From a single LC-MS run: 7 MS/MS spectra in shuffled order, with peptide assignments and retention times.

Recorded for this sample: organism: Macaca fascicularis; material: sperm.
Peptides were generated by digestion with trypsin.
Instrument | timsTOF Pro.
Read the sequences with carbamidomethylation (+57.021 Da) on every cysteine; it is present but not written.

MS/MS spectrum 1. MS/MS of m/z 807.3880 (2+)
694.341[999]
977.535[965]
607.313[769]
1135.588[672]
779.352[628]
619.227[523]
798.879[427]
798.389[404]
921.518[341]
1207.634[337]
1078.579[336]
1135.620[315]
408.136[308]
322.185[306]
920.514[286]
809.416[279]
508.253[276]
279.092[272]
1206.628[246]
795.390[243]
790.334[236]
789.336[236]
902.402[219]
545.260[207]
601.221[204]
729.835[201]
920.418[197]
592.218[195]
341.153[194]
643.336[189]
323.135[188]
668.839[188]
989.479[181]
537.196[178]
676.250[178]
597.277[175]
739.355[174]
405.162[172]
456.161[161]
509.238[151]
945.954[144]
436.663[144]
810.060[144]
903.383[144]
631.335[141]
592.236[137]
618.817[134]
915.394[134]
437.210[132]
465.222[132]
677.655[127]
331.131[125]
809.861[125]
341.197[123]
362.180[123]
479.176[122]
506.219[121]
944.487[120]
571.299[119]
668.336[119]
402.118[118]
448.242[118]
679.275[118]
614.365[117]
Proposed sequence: YDEAGTGLLSVADFR
ID confidence: 99%
Peak labels: 279.092 b2; 322.185 y2; 408.136 b3; 437.210 y3; 479.176 b4; 508.253 y4; 607.313 y5; 619.227 b6-H2O; 668.336 y13²⁺; 668.839 y13²⁺ 13C; 676.250 b7-H2O; 694.341 y6; 789.336 b8-H2O; 790.334 b8-H2O 13C; 798.389 precursor-H2O²⁺; 798.879 precursor-NH3²⁺; 902.402 b9-H2O; 920.418 b9; 920.514 y8; 977.535 y9; 1078.579 y10; 1135.620 y11; 1206.628 y12; 1207.634 y12 13C
Eluted at 58.0 min

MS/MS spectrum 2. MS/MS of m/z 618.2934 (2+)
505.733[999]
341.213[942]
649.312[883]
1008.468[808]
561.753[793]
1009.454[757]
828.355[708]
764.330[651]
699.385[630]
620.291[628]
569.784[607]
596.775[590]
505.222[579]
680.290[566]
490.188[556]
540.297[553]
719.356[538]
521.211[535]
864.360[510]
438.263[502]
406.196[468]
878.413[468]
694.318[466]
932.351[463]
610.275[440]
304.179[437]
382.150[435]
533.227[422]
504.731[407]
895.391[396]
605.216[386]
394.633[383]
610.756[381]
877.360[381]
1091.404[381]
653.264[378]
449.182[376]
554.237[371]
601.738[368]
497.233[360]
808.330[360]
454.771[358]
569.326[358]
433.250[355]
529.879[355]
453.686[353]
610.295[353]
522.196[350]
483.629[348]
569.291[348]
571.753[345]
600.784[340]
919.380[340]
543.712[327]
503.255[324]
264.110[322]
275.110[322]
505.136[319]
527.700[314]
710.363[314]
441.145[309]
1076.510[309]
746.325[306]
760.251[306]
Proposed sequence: INLMDKDDSGK
ID confidence: 99%
Peak labels: 341.213 b3; 406.196 y4; 490.188 internal MDKD; 504.731 y9²⁺; 521.211 y5; 561.753 y10²⁺; 649.312 y6; 746.325 y7-H2O; 764.330 y7; 877.360 y8-H2O; 895.391 y8; 1008.468 y9
Eluted at 22.9 min

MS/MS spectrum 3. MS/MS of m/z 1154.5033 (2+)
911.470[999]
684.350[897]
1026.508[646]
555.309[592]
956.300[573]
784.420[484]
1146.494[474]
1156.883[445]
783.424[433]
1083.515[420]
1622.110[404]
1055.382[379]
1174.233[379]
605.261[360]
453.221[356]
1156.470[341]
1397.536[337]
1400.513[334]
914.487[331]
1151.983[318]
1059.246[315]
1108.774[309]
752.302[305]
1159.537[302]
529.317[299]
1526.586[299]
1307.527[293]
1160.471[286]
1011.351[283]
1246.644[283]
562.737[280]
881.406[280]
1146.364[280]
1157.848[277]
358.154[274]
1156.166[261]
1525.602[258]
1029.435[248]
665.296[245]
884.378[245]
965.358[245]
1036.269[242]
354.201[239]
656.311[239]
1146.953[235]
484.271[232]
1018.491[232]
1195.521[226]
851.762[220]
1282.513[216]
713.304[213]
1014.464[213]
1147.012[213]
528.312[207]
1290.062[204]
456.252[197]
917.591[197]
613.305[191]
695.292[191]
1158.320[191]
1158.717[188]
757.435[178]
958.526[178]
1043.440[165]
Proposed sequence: ALAAEVEVQDGPDENGEMFMR
ID confidence: 99%
Peak labels: 453.221 y3; 456.252 b5; 555.309 b6; 684.350 b7; 695.292 y5-H2O; 713.304 y5; 752.302 y6-H2O; 783.424 b8; 884.378 y7; 911.470 b9; 1026.508 b10; 1083.515 b11; 1282.513 y11; 1397.536 y12; 1525.602 y13
Eluted at 49.9 min

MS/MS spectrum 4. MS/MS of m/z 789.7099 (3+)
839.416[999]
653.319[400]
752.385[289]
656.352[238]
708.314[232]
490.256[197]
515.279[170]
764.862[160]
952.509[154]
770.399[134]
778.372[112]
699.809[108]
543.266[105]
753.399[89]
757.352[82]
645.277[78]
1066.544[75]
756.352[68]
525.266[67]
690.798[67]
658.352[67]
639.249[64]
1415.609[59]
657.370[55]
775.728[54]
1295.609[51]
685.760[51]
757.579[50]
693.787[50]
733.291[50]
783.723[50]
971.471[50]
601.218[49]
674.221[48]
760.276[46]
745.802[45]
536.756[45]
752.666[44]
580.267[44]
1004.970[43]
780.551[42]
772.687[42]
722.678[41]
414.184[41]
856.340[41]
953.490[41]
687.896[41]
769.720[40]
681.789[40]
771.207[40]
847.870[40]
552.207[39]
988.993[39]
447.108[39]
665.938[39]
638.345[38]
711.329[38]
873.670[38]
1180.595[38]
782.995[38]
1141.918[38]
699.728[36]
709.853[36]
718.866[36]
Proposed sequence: PSSTGLINSNTDNNLSVYDLSR
ID confidence: 99%
Peak labels: 490.256 y4; 515.279 a6; 525.266 b6-H2O; 543.266 b6; 638.345 b7-H2O; 653.319 y5; 656.352 b7; 752.385 y6; 770.399 b8; 839.416 y7; 847.870 y15-NH3²⁺; 952.509 y8; 971.471 b10; 988.993 y18-H2O²⁺; 1066.544 y9; 1180.595 y10; 1295.609 y11; 1415.609 b14
Eluted at 48.6 min

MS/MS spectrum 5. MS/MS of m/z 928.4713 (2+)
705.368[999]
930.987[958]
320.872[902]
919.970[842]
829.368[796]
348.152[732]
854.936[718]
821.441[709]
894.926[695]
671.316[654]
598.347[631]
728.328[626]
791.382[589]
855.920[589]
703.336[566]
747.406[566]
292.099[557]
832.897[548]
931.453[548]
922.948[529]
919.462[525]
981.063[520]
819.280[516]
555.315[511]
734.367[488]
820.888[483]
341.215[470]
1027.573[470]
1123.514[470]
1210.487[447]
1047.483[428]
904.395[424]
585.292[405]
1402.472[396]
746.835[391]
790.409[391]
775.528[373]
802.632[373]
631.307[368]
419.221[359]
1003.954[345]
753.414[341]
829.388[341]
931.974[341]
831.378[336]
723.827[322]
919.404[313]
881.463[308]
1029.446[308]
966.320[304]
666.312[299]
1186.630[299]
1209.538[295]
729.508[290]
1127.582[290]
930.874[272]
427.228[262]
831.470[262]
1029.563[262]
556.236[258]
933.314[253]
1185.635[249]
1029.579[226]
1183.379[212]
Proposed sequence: FEAVHSGTPVTNNLLEK
ID confidence: 99%
Peak labels: 341.215 internal NLL; 348.152 b3; 598.347 y5-H2O; 671.316 b6; 705.368 y13²⁺; 728.328 b7; 734.367 b14²⁺; 790.409 y15²⁺; 829.388 b8; 831.470 y7; 854.936 y16²⁺; 919.462 precursor-H2O²⁺; 919.970 precursor-NH3²⁺; 1027.573 y9; 1185.635 y11; 1186.630 y11 13C
Eluted at 28.8 min

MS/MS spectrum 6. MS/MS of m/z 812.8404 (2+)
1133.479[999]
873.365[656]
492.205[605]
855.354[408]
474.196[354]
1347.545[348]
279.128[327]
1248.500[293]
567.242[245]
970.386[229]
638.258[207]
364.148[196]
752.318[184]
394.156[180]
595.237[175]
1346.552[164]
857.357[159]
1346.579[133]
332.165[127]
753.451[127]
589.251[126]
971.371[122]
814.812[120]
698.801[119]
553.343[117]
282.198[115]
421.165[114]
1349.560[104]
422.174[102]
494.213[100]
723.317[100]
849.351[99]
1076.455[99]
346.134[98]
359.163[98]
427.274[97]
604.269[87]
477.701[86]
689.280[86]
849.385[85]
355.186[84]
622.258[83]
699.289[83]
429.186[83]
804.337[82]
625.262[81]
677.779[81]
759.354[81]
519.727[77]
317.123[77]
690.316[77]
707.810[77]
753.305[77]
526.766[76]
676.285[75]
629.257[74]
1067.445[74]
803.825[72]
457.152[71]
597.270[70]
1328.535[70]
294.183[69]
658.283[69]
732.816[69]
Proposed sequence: AGTFDPYPSHSADPY
ID confidence: 99%
Peak labels: 279.128 y2; 346.134 internal TFD-H2O; 359.163 b4-H2O; 364.148 internal TFD; 394.156 y3; 421.165 internal GTFD; 474.196 b5-H2O; 492.205 b5; 567.242 y10²⁺; 589.251 b6; 595.237 internal PSHSAD; 689.280 y6; 752.318 b7; 803.825 precursor-H2O²⁺; 804.337 precursor-NH3²⁺; 855.354 y8-H2O; 873.365 y8; 1133.479 y10; 1248.500 y11; 1328.535 b13-H2O; 1346.552 b13
Eluted at 31.6 min

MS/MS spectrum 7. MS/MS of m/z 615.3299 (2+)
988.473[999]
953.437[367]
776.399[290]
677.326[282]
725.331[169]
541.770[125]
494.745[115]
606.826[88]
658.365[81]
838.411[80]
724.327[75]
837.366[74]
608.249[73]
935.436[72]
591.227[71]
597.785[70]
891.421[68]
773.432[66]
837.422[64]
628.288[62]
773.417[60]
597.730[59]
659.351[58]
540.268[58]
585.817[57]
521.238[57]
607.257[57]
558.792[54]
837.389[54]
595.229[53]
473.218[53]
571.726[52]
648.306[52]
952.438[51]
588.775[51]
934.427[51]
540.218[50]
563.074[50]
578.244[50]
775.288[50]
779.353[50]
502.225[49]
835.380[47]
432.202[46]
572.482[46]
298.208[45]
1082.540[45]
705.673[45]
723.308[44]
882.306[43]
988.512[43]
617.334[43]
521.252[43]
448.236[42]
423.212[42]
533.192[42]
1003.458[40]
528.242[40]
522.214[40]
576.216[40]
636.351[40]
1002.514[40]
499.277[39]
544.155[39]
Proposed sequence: LKPDVTQSWR
ID confidence: 99%
Peak labels: 448.236 y3; 494.745 y8²⁺; 558.792 y9²⁺; 606.826 precursor-NH3²⁺; 628.288 internal PDVTQS; 677.326 y5; 776.399 y6; 891.421 y7; 988.473 y8
Eluted at 15.6 min